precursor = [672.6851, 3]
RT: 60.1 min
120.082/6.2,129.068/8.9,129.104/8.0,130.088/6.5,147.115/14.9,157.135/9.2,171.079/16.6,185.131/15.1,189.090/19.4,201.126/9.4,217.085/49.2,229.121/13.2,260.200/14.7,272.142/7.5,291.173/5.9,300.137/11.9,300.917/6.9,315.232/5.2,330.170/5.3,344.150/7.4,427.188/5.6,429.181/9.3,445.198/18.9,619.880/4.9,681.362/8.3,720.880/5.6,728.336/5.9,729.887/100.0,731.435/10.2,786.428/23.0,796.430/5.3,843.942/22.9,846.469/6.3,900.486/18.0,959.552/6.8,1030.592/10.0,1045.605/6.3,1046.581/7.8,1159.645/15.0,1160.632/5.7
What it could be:
1. TDIDLPW[+15.9949]EALDKVDEIK, moderate, 75%
Fragment matches: 129.104 is y1-H2O, 130.088 is y1-NH3, 147.115 is y1, 157.135 is int. AL-CO, 185.131 is int. AL, 189.090 is a2, 201.126 is int. DI-CO, 217.085 is b2, 229.121 is int. DI, 260.200 is y2, 272.142 is int. PW[+15.9949]-CO, 300.137 is int. PW[+15.9949], 330.170 is b3, 344.150 is int. DID, 427.188 is b4-H2O, 429.181 is int. PW[+15.9949]E, 445.198 is b4, 681.362 is y11++, 720.880 is y12-H2O++, 728.336 is int. PW[+15.9949]EALD, 729.887 is y12++, 731.435 is y6, 786.428 is y13++, 843.942 is y14++, 846.469 is y7, 900.486 is y15++, 959.552 is y8, 1030.592 is y9, 1159.645 is y10

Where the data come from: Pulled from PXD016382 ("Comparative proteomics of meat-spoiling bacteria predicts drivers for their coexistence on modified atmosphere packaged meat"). The sample: material: bacterial cells; medium: meat simulation medium; time: exponential growth phase. The digesting enzyme was trypsin. Instrument used: Q Exactive HF-X. Fragmentation used: HCD.